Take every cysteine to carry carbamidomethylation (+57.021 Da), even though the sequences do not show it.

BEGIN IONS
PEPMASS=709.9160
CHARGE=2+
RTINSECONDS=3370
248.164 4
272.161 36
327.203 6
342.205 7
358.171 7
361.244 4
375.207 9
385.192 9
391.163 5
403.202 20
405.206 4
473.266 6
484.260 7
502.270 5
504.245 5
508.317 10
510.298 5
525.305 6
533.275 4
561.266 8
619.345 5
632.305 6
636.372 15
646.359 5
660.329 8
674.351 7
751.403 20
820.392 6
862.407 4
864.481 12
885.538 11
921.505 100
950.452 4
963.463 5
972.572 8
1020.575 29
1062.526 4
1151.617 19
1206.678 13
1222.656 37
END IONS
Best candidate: VISFSPISNIITK, 90%
Modifications: none
Molecular formula: C66H111N15O19
Precursor mass error: -0.4 ppm
Explained intensity: 8%
Bonds covered: 5 of 12
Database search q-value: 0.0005
Residues whose order the peaks leave open: V1-I2, S3-F4, P6-I10, T12-K13
Ion assignments: 1206.678 y11; 885.538 y8; 972.572 y9; 248.164 y2; 361.244 y3

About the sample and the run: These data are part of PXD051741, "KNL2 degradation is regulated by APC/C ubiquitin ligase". Sampled organism(s): Arabidopsis thaliana. Protein digestion was performed with trypsin. Measured on maXis.